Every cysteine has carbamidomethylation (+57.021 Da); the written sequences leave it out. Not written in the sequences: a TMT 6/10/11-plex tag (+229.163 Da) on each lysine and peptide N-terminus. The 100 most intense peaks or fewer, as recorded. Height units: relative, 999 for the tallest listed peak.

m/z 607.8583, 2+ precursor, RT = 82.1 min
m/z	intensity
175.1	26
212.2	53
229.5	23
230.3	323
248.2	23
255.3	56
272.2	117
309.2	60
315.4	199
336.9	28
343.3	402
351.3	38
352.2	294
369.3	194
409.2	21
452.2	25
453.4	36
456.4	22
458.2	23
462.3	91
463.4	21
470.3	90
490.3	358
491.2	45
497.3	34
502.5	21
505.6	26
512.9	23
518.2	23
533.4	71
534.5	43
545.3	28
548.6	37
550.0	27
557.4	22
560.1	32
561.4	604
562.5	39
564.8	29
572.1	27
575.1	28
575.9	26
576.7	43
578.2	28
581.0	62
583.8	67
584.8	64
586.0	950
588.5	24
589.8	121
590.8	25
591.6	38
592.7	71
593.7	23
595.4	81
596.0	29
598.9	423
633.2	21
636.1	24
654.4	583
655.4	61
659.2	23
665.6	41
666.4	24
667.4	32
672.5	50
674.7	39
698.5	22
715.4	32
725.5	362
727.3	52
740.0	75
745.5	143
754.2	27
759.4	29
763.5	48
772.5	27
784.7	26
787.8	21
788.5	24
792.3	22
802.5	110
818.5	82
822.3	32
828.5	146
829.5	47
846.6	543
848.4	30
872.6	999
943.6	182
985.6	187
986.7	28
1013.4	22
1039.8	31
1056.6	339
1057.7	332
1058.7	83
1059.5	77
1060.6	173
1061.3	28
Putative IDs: {"LFAPSTPPR": 0.99}
Modified residues: only the fixed ones | Backbone bonds with an ion: 8 of 8 | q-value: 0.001 | Taxon: Paratrimastix pyriformis | Observed mass: 1213.702 Da | Order not fixed by the main ion series: none
Assignments: 872.6: y8+, 561.4: b3+, 654.4: y6+, 846.6: b6+, 598.9: parent-H2O++, 343.3: b1+, 725.5: y7+, 490.3: b2+, 352.2: y3-NH3+, 315.4: a1+, 369.3: y3+, 943.6: b7+, 828.5: b6-H2O+, 745.5: b5+, 272.2: y2+, 462.3: a2+, 470.3: y4+, 818.5: a6+, 533.4: a3+, 655.4: y6+ isotope, 829.5: b6-H2O+ isotope, 491.2: b2+ isotope, 562.5: b3+ isotope, 351.3: y3-H2O+, 175.1: y1+, 557.4: y5+

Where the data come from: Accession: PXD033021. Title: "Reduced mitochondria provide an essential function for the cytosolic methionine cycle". The sample comes from Paratrimastix pyriformis. Enzymatic digestion was performed using trypsin. Acquisition: CID on Orbitrap Fusion. Low-resolution MS/MS; allow 0.5 m/z on fragment masses.